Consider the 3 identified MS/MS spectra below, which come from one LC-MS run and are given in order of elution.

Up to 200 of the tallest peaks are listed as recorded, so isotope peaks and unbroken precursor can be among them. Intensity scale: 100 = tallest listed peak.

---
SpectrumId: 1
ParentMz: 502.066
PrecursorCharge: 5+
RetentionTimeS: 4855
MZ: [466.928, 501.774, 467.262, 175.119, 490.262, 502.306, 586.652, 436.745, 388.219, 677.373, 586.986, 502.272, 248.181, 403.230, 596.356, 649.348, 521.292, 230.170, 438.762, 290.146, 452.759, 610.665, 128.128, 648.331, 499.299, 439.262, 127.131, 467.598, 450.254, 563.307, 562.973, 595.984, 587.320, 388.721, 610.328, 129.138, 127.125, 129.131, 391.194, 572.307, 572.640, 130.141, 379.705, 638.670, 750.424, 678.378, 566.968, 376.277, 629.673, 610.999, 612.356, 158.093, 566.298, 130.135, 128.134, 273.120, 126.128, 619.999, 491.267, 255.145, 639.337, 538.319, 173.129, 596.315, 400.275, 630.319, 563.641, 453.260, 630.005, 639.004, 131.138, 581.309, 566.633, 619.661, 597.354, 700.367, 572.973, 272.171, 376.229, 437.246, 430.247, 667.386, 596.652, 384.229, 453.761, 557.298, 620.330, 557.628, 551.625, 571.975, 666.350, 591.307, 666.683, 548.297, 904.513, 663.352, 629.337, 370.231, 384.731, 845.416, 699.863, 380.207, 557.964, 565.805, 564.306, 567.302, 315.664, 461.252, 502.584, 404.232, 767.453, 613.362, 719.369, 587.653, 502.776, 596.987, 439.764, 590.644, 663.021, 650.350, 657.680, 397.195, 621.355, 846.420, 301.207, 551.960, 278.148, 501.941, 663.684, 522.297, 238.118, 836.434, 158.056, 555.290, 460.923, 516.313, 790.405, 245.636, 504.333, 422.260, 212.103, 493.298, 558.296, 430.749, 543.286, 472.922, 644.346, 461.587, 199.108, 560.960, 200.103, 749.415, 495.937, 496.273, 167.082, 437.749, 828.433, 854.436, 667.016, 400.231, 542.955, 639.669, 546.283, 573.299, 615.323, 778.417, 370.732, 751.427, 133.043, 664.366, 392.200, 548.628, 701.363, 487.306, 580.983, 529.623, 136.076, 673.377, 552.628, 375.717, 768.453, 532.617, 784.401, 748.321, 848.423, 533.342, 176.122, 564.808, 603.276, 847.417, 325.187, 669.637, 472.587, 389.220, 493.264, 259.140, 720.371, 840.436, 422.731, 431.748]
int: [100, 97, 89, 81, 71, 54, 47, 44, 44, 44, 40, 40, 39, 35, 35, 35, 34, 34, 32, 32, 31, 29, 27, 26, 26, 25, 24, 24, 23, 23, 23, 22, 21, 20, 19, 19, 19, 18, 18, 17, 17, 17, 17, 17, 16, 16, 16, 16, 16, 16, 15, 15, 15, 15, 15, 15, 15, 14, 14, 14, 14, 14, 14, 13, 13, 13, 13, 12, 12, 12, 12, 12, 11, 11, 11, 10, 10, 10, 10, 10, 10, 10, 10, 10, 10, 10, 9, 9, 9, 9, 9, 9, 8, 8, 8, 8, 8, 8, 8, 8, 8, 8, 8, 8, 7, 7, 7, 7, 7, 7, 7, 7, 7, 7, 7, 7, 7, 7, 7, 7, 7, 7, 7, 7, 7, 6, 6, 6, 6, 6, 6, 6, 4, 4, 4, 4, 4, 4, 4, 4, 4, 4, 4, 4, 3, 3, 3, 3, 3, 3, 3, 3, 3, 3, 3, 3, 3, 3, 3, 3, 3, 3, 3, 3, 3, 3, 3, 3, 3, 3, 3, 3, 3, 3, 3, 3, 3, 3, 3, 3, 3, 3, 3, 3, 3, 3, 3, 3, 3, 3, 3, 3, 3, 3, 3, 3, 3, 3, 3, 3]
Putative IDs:
1. (tmt)-FRPHHPEERPTTAAGTSLDR isolated at M+2	0.99
Mods: a TMT 6/10/11-plex tag on the N-terminus; Chemical formula: C105[13C]4H171N34[15N]O33; Intensity explained: 34%; Species: Homo sapiens
Marked peaks: reporter = 126.128, reporter = 127.125, reporter = 127.131, reporter = 128.128, reporter = 128.134, reporter = 129.131, reporter = 129.138, reporter = 130.135, reporter = 130.141, reporter = 131.138, y1-NH3 = 158.093, y1 = 175.119, y1 M+1 = 176.122, internal AAG = 200.103, cleaved tag = 230.170, y4++ = 245.636, y2-NH3 = 273.120, y2 = 290.146, y6-H2O++ = 315.664, b4-NH3++ = 375.717, b4++ = 384.229, b4++ M+1 = 384.731, y3 = 403.230, y3 M+1 = 404.232, b5++ = 452.759, b5++ M+1 = 453.260, b5++ M+2 = 453.761, b9+++ = 472.587, b9+++ M+1 = 472.922, y4 = 490.262, y4 M+1 = 491.267, b2-NH3 = 516.313, b2 = 533.342, b7-NH3++ = 557.298, b7++ = 565.805, b12+++ = 572.307, b12+++ M+1 = 572.640, b12+++ M+2 = 572.973, y5-H2O = 573.299, y5 = 591.307, b13+++ = 595.984, b13+++ M+1 = 596.315, b13+++ M+2 = 596.652, b13+++ M+3 = 596.987, b14+++ = 619.661, b14+++ M+1 = 619.999, b14+++ M+2 = 620.330, b15+++ = 638.670, b15+++ M+1 = 639.004, b15+++ M+2 = 639.337, b15+++ M+3 = 639.669, y6 = 648.331, b9-NH3++ = 699.863, b9-NH3++ M+1 = 700.367, y7 = 719.369, y7 M+1 = 720.371, b4-NH3 = 750.424, b4-NH3 M+1 = 751.427, b4 = 767.453, b4 M+1 = 768.453, y8 = 790.405, b5 = 904.513

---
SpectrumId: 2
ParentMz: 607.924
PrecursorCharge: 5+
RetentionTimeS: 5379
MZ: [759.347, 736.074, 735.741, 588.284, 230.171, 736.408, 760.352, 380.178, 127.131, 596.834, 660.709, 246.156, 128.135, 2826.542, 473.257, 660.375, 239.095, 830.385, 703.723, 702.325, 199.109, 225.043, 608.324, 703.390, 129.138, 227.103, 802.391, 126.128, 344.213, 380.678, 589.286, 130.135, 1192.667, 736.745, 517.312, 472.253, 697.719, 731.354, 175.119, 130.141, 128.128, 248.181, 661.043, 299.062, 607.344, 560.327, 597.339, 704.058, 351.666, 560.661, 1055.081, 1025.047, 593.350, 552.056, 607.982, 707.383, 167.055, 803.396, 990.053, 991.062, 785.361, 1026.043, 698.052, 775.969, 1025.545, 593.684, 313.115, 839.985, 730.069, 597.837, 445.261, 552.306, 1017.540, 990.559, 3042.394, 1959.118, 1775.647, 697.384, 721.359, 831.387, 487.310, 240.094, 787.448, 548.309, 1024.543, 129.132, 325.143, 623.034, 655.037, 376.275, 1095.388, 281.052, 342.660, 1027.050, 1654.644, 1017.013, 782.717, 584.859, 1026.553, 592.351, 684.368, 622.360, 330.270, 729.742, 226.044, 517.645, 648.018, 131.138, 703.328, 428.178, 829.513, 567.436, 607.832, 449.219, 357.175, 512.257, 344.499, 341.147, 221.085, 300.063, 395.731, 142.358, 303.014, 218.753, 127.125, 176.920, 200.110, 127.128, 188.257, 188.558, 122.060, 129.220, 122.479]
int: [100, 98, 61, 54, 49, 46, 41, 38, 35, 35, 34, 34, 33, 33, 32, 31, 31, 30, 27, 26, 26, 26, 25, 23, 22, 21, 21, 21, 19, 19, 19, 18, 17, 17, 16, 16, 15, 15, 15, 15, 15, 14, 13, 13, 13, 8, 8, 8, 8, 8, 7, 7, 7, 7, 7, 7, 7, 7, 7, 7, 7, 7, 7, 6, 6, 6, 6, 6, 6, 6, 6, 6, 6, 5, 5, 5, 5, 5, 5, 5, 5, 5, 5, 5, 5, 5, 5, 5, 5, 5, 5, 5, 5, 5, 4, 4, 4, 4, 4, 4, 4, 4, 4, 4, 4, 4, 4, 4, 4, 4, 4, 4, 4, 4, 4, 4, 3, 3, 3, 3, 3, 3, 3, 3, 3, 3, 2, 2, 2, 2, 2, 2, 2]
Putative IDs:
1. (tmt)-NEDNGAPENSVEK(tmt)PHEK(tmt)PEAR isolated at M+1	0.99
Mods: a TMT 6/10/11-plex tag on the N-terminus, a TMT 6/10/11-plex tag on K13 and a TMT 6/10/11-plex tag on K17; Chemical formula: C120[13C]12H211N34[15N]3O44; Intensity explained: 71%; Species: Homo sapiens
Marked peaks: reporter = 126.128, reporter = 127.125, reporter = 127.128, reporter = 127.131, reporter = 128.128, reporter = 128.135, reporter = 129.132, reporter = 129.138, reporter = 130.135, reporter = 130.141, reporter = 131.138, y1 = 175.119, internal PE-CO = 199.109, internal PE-CO M+1 = 200.110, internal PE = 227.103, cleaved tag = 230.171, y2 = 246.156, internal PEN = 341.147, b1 = 344.213, internal PENS = 428.178, a2 = 445.261, y4 = 472.253, b2 = 473.257, internal EK(tmt) = 487.310, y9+++ = 517.312, y9+++ M+1 = 517.645, y7++ = 548.309, y10+++ = 560.327, y10+++ M+1 = 560.661, b3 = 588.284, b3 M+1 = 589.286, y11+++ = 593.350, y11+++ M+1 = 593.684, y8++ = 596.834, y8++ M+1 = 597.339, y8++ M+2 = 597.837, y12+++ = 622.360, y13+++ = 660.375, y13+++ M+1 = 660.709, y13+++ M+2 = 661.043, b4 = 702.325, b4 M+1 = 703.328, y14+++ = 703.390, y14+++ M+1 = 703.723, y14+++ M+2 = 704.058, a5 = 731.354, y15+++ = 735.741, y15+++ M+1 = 736.074, y15+++ M+2 = 736.408, y15+++ M+3 = 736.745, b5 = 759.347, b5 M+1 = 760.352, a6 = 802.391, a6 M+1 = 803.396, y5 = 829.513, b6 = 830.385, b6 M+1 = 831.387, y10++ = 839.985, y13++ = 990.053, y13++ M+1 = 990.559, y13++ M+2 = 991.062, y8 = 1192.667

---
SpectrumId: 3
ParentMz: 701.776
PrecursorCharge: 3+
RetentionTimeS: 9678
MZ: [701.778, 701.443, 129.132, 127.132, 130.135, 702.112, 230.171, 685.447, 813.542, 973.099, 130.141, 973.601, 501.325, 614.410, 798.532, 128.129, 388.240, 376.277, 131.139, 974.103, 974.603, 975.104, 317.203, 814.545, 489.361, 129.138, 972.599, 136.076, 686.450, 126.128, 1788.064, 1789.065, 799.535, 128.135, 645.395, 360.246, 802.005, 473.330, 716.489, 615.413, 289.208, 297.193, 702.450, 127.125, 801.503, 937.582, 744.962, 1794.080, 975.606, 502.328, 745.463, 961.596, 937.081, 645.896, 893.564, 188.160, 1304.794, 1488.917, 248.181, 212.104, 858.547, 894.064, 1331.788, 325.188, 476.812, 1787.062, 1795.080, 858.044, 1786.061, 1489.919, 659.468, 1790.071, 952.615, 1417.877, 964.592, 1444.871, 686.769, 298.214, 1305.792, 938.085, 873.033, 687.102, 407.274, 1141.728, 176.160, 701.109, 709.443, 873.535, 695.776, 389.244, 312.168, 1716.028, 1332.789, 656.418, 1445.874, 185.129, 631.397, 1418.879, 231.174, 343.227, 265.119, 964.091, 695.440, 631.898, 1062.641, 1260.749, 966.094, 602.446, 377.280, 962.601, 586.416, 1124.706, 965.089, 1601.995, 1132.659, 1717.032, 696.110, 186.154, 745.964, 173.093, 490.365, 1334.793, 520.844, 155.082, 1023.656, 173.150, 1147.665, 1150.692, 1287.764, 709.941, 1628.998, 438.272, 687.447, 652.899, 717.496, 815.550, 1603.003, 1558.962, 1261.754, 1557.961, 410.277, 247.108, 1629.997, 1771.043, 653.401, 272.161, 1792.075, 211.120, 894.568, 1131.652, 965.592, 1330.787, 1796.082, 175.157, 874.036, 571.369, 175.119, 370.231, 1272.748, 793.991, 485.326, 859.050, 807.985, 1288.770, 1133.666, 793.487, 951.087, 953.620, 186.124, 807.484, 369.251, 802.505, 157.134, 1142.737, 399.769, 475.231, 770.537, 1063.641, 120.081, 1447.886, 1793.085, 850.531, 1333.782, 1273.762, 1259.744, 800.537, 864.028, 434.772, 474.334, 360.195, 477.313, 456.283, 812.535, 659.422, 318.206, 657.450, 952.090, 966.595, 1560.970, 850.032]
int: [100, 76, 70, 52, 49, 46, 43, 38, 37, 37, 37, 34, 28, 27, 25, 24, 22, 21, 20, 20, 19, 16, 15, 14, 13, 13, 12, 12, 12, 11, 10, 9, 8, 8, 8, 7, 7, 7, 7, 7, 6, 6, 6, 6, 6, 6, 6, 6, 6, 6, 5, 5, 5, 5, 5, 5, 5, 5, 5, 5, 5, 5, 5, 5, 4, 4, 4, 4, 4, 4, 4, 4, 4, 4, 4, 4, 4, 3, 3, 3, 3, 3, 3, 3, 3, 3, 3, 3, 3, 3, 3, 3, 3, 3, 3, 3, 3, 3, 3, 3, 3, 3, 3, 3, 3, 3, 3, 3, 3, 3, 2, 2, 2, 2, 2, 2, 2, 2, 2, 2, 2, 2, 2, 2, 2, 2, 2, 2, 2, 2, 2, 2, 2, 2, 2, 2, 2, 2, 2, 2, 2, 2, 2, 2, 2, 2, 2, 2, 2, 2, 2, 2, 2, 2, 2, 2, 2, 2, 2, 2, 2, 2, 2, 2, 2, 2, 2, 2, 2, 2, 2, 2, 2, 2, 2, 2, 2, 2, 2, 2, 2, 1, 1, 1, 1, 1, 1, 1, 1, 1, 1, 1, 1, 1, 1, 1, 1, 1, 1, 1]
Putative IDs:
1. (tmt)-SALLALYTARPGGILK(tmt) isolated at M+1	0.99
Mods: a TMT 6/10/11-plex tag on the N-terminus and a TMT 6/10/11-plex tag on K16; Chemical formula: C92[13C]8H170N22[15N]2O24; Intensity explained: 75%; Species: Homo sapiens
Marked peaks: reporter = 126.128, reporter = 127.125, reporter = 127.132, reporter = 128.129, reporter = 128.135, reporter = 129.132, reporter = 129.138, reporter = 130.135, reporter = 130.141, reporter = 131.139, Y immonium = 136.076, internal PG = 155.082, internal AL-CO = 157.134, internal TA = 173.093, internal AL = 185.129, internal PGG = 212.104, cleaved tag = 230.171, cleaved tag M+1 = 231.174, internal YT-H2O = 247.108, internal YT = 265.119, a1 = 289.208, internal ALL = 298.214, b1 = 317.203, b1 M+1 = 318.206, internal PGGI = 325.188, a2 = 360.246, internal ALLA = 369.251, b2-H2O = 370.231, y1 = 376.277, y1 M+1 = 377.280, b2 = 388.240, b2 M+1 = 389.244, y6++ = 407.274, internal PGGIL = 438.272, a3 = 473.330, a3 M+1 = 474.334, y7-NH3++ = 476.812, y7-NH3++ M+1 = 477.313, y7++ = 485.326, y2 = 489.361, y2 M+1 = 490.365, b3 = 501.325, b3 M+1 = 502.328, y8++ = 520.844, y9++ = 571.369, a4 = 586.416, y3 = 602.446, b4 = 614.410, b4 M+1 = 615.413, b10++ = 645.395, b10++ M+1 = 645.896, y10++ = 652.899, y10++ M+1 = 653.401, a5 = 657.450, y4 = 659.468, b5 = 685.447, b5 M+1 = 686.450, precursor-H2O+++ = 695.440, precursor-H2O+++ M+1 = 695.776, precursor-H2O+++ M+2 = 696.110, precursor+++ = 701.443, precursor+++ M+1 = 701.778, precursor+++ M+2 = 702.112, precursor+++ M+3 = 702.450, y11++ = 709.443, y11++ M+1 = 709.941, y5 = 716.489, y5 M+1 = 717.496, y12++ = 744.962, y12++ M+1 = 745.463, y12++ M+2 = 745.964, a6 = 770.537, b6 = 798.532, b6 M+1 = 799.535, b6 M+2 = 800.537, y13++ = 801.503, y13++ M+1 = 802.005, y13++ M+2 = 802.505, b14++ = 807.484, b14++ M+1 = 807.985, y6 = 813.542, y6 M+1 = 814.545, y6 M+2 = 815.550, y14++ = 858.044, y14++ M+1 = 858.547, y14++ M+2 = 859.050, b15++ = 864.028, y15++ = 893.564, y15++ M+1 = 894.064, y15++ M+2 = 894.568, y7-NH3 = 952.615, y7-NH3 M+1 = 953.620, b7 = 961.596, b7 M+1 = 962.601, y8-NH3 = 1023.656, b8 = 1062.641, b8 M+1 = 1063.641, y9-NH3 = 1124.706, y9 = 1141.728, y9 M+1 = 1142.737, b10-NH3 = 1272.748, b10-NH3 M+1 = 1273.762, y10-NH3 = 1287.764, y10-NH3 M+1 = 1288.770, y10 = 1304.794, y10 M+1 = 1305.792, y11 = 1417.877, y11 M+1 = 1418.879, y12 = 1488.917, y12 M+1 = 1489.919, y13 = 1601.995, y13 M+1 = 1603.003

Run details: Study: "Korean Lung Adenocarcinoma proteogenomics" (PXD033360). Taxon: Homo sapiens. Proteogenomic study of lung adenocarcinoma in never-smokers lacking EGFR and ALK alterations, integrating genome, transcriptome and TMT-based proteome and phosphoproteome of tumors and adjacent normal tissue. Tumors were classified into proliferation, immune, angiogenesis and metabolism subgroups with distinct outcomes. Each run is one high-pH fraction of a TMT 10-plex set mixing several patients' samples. Experimental condition: material: lung tissue; clinical group: never-smoker lung adenocarcinoma without EGFR or ALK alteration; extract: tryptic peptides, high-pH reversed-phase fraction, global proteome; fraction: 13. Proteins were subjected to digestion with trypsin. The fragmentation method was HCD, and the measurements were made on Q Exactive.